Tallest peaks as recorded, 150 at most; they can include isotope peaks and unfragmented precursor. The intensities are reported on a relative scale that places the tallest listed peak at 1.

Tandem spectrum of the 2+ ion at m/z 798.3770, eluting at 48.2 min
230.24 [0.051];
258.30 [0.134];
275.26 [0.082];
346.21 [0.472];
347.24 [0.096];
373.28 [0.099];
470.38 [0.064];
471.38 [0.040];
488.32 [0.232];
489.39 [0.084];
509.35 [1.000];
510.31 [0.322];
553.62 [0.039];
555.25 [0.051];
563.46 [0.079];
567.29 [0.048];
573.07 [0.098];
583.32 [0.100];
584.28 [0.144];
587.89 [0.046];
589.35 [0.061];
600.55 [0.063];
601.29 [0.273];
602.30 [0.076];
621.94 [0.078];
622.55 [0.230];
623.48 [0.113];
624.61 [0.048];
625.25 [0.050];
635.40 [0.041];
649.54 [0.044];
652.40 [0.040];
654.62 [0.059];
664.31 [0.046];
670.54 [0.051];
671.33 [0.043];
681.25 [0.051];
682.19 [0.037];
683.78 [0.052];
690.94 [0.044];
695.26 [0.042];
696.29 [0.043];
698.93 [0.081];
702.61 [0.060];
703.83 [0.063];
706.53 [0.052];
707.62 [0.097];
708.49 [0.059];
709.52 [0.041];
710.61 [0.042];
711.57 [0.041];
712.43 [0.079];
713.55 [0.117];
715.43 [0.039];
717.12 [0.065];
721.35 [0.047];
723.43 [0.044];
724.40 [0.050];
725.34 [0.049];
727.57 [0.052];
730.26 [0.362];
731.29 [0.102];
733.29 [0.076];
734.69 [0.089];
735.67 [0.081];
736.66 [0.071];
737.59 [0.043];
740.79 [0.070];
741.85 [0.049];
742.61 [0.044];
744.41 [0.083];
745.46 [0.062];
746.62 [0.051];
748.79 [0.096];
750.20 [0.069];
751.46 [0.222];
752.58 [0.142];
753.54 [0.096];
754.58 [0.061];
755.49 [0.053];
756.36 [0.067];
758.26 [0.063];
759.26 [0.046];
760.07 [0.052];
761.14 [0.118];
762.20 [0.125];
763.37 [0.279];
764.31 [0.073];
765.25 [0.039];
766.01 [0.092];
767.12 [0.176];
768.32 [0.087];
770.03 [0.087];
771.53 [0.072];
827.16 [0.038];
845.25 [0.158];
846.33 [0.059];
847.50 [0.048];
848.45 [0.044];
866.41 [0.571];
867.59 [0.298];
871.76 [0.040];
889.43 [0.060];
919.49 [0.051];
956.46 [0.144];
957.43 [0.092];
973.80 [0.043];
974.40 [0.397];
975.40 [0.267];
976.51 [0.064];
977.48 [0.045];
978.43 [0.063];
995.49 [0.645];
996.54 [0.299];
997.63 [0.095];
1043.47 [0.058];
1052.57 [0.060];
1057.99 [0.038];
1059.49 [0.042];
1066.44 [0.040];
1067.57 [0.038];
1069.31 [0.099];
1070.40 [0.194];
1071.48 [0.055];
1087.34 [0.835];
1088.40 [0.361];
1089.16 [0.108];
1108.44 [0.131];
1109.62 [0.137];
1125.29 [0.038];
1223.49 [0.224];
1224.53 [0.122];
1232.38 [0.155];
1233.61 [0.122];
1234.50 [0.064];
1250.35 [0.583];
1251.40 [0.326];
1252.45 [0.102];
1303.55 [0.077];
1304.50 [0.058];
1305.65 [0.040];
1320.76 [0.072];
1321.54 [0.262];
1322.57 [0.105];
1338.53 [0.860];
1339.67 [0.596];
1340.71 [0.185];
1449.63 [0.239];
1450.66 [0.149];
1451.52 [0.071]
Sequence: (+57.02)-SIDDLEDELYAQK
How sure: 0.60
Assigned peaks:
230.24: a(2)
258.30: b(2)
275.26: y(2)
346.21: y(3)
373.28: b(3)
488.32: b(4)
489.39: b(4) isotope
509.35: y(4)
510.31: y(4) isotope
583.32: b(5)-H2O
601.29: b(5)
602.30: b(5) isotope
622.55: y(5)
623.48: y(5) isotope
730.26: b(6)
731.29: b(6) isotope
733.29: y(6)-H2O
751.46: y(6)
845.25: b(7)
846.33: b(7) isotope
866.41: y(7)
867.59: y(7) isotope
956.46: b(8)-H2O
957.43: b(8)-H2O isotope
974.40: b(8)
975.40: b(8) isotope
978.43: y(8)-NH3
995.49: y(8)
996.54: y(8) isotope
1087.34: b(9)
1088.40: b(9) isotope
1108.44: y(9)
1223.49: y(10)
1224.53: y(10) isotope
1232.38: b(10)-H2O
1250.35: b(10)
1251.40: b(10) isotope
1303.55: b(11)-H2O
1304.50: b(11)-H2O isotope
1321.54: b(11)
1322.57: b(11) isotope
1338.53: y(11)
1339.67: y(11) isotope
1449.63: b(12)
1450.66: b(12) isotope

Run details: Sample: Mus musculus. Experimental condition: material: heart ventricle lysate; treatment: no antibody (beads only). Proteins were subjected to digestion with trypsin. MS instrument: LTQ Orbitrap Discovery | fragmentation: CID. MS2 resolution: low (0.5 m/z tolerance).